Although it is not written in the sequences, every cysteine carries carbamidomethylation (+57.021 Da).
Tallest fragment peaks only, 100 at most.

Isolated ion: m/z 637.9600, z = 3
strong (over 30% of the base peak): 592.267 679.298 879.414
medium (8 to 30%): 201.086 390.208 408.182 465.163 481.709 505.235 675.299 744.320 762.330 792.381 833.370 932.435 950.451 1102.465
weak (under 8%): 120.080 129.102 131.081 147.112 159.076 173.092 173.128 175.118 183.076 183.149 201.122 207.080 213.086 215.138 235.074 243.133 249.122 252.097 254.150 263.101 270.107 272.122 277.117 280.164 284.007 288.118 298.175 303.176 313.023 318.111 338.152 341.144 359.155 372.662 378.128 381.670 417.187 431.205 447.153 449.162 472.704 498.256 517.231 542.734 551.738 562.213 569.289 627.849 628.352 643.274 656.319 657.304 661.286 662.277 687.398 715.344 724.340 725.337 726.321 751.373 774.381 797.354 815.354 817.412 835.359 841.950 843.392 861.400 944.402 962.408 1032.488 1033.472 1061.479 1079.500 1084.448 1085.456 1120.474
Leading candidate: M[+15.9949]STEPLSAEASLSSDSQR
Assignment confidence: 90%
Modified residues: oxidation on M1 | Formula: C75H126N22O34S | Calculated monoisotopic mass: 1910.8528 Da | Precursor mass error: +2.8 ppm | Intensity explained: 79% | Protein: RUN domain-containing protein 3A (RUNDC3A, Q59EK9) | Position in protein: 368-385 | Taxon: Homo sapiens | Precursor neutral mass: 1910.858 Da
Fragment matches: y1 +R 175.118; y2 +Q 303.176; y3 +S 390.208; y4 +D 505.235; y5 +S 592.267; y6 +S 679.298; y7 +L 792.381; y8 +S 879.414; y9 +A 950.451; y10 +E 1079.500; b2 +M[+15.9949]S 235.074; b4 +TE 465.163; b5 +P 562.213; b6 +L 675.299; b7 +S 762.330; b8 +A 833.370; b9 +E 962.408; b11 +AS 1120.474; y6-H2O 661.286; y6-NH3 662.277; y8-H2O 861.400; y8-H2O^2 431.205; y9-H2O 932.435; y10-H2O 1061.479; y14-H2O^2 715.344; b3-CH4SO 272.122; b3-H2O 318.111; b4-H2O 447.153; b7-H2O 744.320; b8-H2O 815.354; b9-H2O 944.402; b11-H2O 1102.465; a2 207.080; int(SA-CO) 131.081; int(SA) 159.076; int(AE-CO) 173.092; int(LS-CO) 173.128; int(AE-H2O) 183.076; int(AE) 201.086; int(LS) 201.122; int(SAE-H2O) 270.107; int(PLS-H2O) 280.164; int(SAE) 288.118; int(PLS) 298.175; int(SAEA) 359.155; int(PLSAE) 498.256; int(PLSAEA) 569.289

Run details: Source species: Homo sapiens. MS/MS fragmentation: HCD.